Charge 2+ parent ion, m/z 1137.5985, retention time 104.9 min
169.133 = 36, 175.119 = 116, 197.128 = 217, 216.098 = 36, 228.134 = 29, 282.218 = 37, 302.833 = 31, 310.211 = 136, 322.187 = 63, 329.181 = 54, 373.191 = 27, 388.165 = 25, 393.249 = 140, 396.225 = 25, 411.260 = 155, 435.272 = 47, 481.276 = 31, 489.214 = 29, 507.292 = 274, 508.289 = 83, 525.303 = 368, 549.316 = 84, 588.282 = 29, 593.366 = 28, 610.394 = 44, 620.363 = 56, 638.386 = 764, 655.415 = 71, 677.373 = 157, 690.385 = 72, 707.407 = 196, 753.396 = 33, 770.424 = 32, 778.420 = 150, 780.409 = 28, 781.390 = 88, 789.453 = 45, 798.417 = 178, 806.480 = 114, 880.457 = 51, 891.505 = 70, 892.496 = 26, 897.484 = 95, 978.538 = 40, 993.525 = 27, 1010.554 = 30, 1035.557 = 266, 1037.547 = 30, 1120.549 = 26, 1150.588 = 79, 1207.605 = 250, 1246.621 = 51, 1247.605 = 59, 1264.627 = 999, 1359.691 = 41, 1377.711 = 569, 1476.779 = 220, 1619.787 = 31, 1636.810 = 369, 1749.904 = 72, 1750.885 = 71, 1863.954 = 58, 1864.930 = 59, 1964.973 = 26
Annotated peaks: y13 (1264.627), b6 (638.386), y14 (1377.711), y16 (1636.810), b5 (525.303), b5-H2O (507.292), y10 (1035.557), y12 (1207.605), y15 (1476.779), b2 (197.128), b7 (798.417), y6 (677.373), b4 (411.260), y7 (778.420), b4-H2O (393.249), b3 (310.211), y1 (175.119), b8 (897.484), b7-NH3 (781.390), y4 (549.316), y11 (1150.588), y17 (1749.904), y8 (891.505), y2 (322.187), y13-NH3 (1247.605), ITN internal (329.181), y13-H2O (1246.621), b8-NH3 (880.457), y3 (435.272), a6 (610.394), y14-H2O (1359.691), y9 (978.538), a3 (282.218), TN internal (216.098), a2 (169.133), a7 (770.424), y16-NH3 (1619.787), NL internal (228.134), TNLC(+57.02) internal (489.214), b7-H2O (780.409), LC(+57.02)V internal (373.191), y19 (1964.973), NLC(+57.02) internal (388.165)
Leading candidate: (+26.02)-LGITNLC(+57.02)VIGGDGSLTGANLFR (highly likely, 90%)
Modifications: an acetaldehyde adduct on the N-terminus and carbamidomethylation on C7 | Error: -0.6 ppm | Explained intensity: 85% | Species: Mus musculus | Measured neutral mass: 2273.182 Da | Stretches of unproven order: L1-G2, G17-A18

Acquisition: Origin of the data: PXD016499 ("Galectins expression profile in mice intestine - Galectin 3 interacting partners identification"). The sample analysed here came from Mus musculus. Sample conditions: strain: C57BL/6; material: jejunum enterocytes. The digest was prepared with trypsin. Spectra were acquired by HCD fragmentation.